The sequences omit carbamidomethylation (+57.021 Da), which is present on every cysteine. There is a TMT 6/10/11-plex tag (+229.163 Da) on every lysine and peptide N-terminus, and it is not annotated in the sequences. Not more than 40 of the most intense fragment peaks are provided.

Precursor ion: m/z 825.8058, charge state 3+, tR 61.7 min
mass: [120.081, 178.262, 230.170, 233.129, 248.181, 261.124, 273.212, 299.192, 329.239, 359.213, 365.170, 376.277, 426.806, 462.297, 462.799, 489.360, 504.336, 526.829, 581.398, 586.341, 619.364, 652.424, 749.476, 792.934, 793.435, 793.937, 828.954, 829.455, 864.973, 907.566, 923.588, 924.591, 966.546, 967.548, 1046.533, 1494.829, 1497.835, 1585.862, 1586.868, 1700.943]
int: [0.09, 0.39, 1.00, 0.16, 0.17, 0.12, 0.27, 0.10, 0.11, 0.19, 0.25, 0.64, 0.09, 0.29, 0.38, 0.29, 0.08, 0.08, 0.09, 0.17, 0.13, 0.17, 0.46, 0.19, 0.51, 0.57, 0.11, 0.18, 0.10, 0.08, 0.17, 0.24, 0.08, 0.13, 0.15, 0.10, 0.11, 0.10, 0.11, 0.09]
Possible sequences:
* VIRPLDQPSSFDAAPYIK	strong
Chemical formula: C109[13C]8H185N25[15N]2O31
Mass error: +0.7 ppm
Intensity explained: 40%
Cleavages seen: 7 of 17
Measured neutral mass: 2474.396 Da
Assignments: immonium F = 120.081, intact tag = 230.170, b1 = 329.239, y1 = 376.277, b6²⁺ = 462.297, y2 = 489.360, b3-NH3 = 581.398, y3 = 652.424, y4 = 749.476, b12²⁺ = 792.934, b6 = 923.588

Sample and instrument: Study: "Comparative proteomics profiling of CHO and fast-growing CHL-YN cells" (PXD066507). Origin (species): Cricetulus griseus. Conditions of this sample: tmt channels: CHO-K1-IgG cells, CHL-YN-IgG cells, lung tissue (triplicates); fraction: 12. The digestion used trypsin. Mass spectrometer: Orbitrap Fusion Lumos. Fragmentation method: HCD.